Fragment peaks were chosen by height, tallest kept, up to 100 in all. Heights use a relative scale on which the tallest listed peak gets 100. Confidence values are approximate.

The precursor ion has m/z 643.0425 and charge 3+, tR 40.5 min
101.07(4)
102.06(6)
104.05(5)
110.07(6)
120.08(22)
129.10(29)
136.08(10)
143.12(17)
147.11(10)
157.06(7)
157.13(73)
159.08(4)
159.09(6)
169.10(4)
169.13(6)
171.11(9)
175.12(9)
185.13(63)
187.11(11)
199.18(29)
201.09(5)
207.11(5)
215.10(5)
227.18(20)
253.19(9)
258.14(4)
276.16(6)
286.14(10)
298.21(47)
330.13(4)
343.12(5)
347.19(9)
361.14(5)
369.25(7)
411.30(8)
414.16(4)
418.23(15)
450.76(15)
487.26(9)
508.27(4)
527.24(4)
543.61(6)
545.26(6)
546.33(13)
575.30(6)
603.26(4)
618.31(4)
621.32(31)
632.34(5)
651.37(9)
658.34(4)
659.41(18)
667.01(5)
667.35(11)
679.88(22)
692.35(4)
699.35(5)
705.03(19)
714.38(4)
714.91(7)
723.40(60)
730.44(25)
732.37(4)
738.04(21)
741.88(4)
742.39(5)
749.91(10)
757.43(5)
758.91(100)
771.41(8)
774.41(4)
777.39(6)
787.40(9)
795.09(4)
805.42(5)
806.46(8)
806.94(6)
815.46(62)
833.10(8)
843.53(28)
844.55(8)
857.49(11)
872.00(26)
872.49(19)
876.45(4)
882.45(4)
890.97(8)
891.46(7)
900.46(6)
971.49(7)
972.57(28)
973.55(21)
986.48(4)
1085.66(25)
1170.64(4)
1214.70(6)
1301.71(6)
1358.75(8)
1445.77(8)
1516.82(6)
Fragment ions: 147.11 y1 +K, 276.16 y2 +E, 347.19 y3 +A, 418.23 y4 +A, 546.33 y5 +K, 659.41 y6 +L, 730.44 y7 +A, 843.53 y8 +L, 972.57 y9 +E, 1085.66 y10 +L, 1214.70 y11 +E, 1301.71 y12 +S, 651.37 y12^2, 1358.75 y13 +G, 679.88 y13^2, 1445.77 y14 +S, 723.40 y14^2, 1516.82 y15 +A, 758.91 y15^2, 815.46 y16^2 +L, 872.00 y17^2 +I, 185.13 b2 +AI, 298.21 b3 +I, 411.30 b4 +L, 129.10 y1-H2O, 258.14 y2-H2O, 714.38 y14-H2O^2, 749.91 y15-H2O^2, 806.46 y16-H2O^2, 806.94 y16-NH3^2, 157.13 a2, 159.08 int(AS), 199.18 int(II-CO), 201.09 int(AE), 227.18 int(II), 361.14 int(SGSE), 102.06 imm. E
Candidates, best first: {"AIILASGSELELALKAAEK": "firm"}
Modified residues: none; Chemical formula: C86H151N21O28; Intensity explained: 62%; Bonds covered: 17 of 18; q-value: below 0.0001; Species: Akkermansia muciniphila; Neutral mass: 1926.106 Da; Order not fixed by the main ion series: A1-I2

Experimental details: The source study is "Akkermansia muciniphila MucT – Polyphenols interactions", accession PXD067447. Derived from Akkermansia muciniphila ATCC BAA-835. Conditions of this sample: strain: MucT (ATCC BAA-835); material: cells; medium: basal medium; treatment: vehicle control; time: 21 h. Digestion protease: trypsin. The peptide ions were fragmented by HCD; the mass spectrometer was Orbitrap Exploris 480.